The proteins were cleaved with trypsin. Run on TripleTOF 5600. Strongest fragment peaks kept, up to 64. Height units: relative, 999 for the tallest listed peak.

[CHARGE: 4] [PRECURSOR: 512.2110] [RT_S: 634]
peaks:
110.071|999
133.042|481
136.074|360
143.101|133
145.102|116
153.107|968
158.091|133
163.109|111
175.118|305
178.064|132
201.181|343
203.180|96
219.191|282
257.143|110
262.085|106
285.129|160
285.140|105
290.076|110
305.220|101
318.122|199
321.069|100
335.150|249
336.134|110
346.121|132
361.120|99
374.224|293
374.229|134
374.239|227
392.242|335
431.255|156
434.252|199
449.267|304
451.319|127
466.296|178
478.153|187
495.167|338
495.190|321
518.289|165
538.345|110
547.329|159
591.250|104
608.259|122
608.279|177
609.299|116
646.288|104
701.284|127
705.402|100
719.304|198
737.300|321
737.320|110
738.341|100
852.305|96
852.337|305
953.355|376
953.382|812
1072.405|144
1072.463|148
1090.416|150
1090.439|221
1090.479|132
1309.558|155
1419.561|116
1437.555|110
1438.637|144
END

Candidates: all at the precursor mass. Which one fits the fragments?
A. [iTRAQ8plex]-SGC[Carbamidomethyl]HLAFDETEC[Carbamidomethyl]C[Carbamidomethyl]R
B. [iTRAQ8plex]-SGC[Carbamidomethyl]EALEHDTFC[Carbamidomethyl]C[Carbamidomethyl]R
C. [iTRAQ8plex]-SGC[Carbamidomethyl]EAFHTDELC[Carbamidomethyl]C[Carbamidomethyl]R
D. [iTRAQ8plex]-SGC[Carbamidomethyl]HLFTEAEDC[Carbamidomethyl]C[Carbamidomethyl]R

C
For the b and y ions, the match counts are 7 for A, 8 for B, 15 for C and 7 for D.

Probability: 99%
Fragment annotation: 110.07: immonium H; 953.38: y7+; 133.04: immonium C(cam); 392.24: b1+; 495.19: y3+; 737.30: y5+; 175.12: y1+; 852.34: y6+; 449.27: b2+; 335.15: y2+; 1090.44: y8+; 318.12: y2-NH3+; 719.30: y11++; 478.15: y3-NH3+; 431.26: b2-H2O+; 1309.56: b9+; 1438.64: b10+; 158.09: y1-NH3+; 608.26: y4+; 609.30: b3+; 1419.56: y11-H2O+; 646.29: b9-H2O++; 738.34: b4+; 321.07: int(C[Carbamidomethyl]C[Carbamidomethyl]); 361.12: int(C[Carbamidomethyl]EA)